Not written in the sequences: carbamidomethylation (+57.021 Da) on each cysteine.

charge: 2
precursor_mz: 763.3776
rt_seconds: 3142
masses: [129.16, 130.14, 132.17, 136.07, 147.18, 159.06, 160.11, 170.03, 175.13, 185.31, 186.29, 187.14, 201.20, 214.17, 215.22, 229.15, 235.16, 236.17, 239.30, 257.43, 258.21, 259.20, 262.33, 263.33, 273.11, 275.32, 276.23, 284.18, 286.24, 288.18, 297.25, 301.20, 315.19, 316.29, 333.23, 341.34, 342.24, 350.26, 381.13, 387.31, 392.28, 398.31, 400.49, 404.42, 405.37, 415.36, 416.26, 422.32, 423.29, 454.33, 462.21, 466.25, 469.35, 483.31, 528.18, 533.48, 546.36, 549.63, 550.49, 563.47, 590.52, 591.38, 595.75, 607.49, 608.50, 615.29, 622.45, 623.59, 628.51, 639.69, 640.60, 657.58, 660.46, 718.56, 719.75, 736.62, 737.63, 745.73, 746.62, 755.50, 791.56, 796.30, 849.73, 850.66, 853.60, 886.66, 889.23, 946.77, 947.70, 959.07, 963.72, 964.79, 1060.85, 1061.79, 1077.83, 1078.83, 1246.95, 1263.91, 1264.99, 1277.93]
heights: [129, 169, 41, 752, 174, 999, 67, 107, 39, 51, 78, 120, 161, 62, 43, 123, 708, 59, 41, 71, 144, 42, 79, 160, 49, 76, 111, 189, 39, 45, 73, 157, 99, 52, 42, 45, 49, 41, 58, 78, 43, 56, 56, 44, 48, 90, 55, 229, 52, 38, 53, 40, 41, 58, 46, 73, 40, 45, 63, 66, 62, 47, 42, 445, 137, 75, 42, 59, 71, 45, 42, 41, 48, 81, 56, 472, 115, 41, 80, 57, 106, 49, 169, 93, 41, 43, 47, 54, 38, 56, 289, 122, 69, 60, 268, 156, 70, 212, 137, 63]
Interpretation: YVWNNLEGQFQK (confidence 99%)
PTMs: none | Chemical formula: C71H100N18O20 | Monoisotopic mass: 1524.7361 Da | Precursor mass error: +3.0 ppm | Matched intensity: 52% | Cleavages seen: 10 of 11 | Precursor neutral mass: 1524.741 Da
Ion assignments: 147.18 -> y1; 159.06 -> W immonium; 235.16 -> a2; 257.43 -> y2-H2O; 258.21 -> y2-NH3; 263.33 -> b2; 275.32 -> y2; 404.42 -> y3-H2O; 422.32 -> y3; 423.29 -> y3 iso1; 533.48 -> y4-NH3; 546.36 -> b4-NH3; 550.49 -> y4; 563.47 -> b4; 590.52 -> y5-NH3; 607.49 -> y5; 608.50 -> y5 iso1; 660.46 -> b5-NH3; 718.56 -> y6-H2O; 736.62 -> y6; 737.63 -> y6 iso1; 849.73 -> y7; 850.66 -> y7 iso1; 963.72 -> y8; 964.79 -> y8 iso1; 1077.83 -> y9; 1078.83 -> y9 iso1; 1263.91 -> y10; 1264.99 -> y10 iso1

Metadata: Species sampled: Sus scrofa domesticus. Recorded for this sample: strain: Yorkshire; material: seminal plasma extracellular vesicles; extract: ultracentrifugation-isolated vesicles, urea lysis, FASP trypsin digest. Peptides were produced with trypsin as the protease. Which instrument and fragmentation? Orbitrap Fusion and HCD. Fragments were measured at unit resolution, so match them within 0.5 m/z.